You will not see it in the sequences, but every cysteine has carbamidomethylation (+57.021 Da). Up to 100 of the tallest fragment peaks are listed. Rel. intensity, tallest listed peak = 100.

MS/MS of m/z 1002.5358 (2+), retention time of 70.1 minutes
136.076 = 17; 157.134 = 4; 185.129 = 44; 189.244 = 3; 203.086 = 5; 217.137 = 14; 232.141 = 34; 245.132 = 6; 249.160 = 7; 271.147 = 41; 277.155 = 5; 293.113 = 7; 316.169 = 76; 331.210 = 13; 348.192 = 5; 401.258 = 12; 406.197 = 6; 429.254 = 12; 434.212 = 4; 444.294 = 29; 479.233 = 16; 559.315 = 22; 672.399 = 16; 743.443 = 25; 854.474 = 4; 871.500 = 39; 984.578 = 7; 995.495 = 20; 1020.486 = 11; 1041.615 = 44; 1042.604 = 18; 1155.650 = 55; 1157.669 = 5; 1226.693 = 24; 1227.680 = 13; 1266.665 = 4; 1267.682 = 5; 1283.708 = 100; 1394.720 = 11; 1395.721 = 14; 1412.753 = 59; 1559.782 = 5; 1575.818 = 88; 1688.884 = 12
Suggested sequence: IAMIYEGANGIQALDLVGR, probability 99%
Chemical formula: C88H146N24O27S
Theoretical neutral mass: 2003.0510 Da
Cleavages seen: 16 of 18
Protein: 3-methylmercaptopropionyl-CoA dehydrogenase (BruAb2_0437, Q578S3)
Location: 436-454
Taxon: Brucella abortus
Order not fixed by the main ion series: I1-A2, G18-R19
Assignments: 136.076 -> imm(Y); 157.134 -> a2; 185.129 -> b2; 203.086 -> int AM; 217.137 -> int MI-CO; 232.141 -> y2; 245.132 -> int MI; 249.160 -> int IY-CO; 277.155 -> int IY; 293.113 -> int YE; 316.169 -> b3; 331.210 -> y3; 401.258 -> a4; 406.197 -> int IYE; 429.254 -> b4; 444.294 -> y4; 479.233 -> int AMIY; 559.315 -> y5; 672.399 -> y6; 743.443 -> y7; 854.474 -> y8-NH3; 871.500 -> y8; 984.578 -> y9; 1020.486 -> b10; 1041.615 -> y10; 1155.650 -> y11; 1226.693 -> y12; 1283.708 -> y13; 1395.721 -> y14-NH3; 1412.753 -> y14; 1575.818 -> y15

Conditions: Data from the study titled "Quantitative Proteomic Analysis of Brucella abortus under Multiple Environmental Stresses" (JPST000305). The sample is from Brucella abortus. Experimental condition: strain: 104-M; material: cells. Proteins were proteolysed with trypsin. The mass spectrometer used for acquisition was Q Exactive.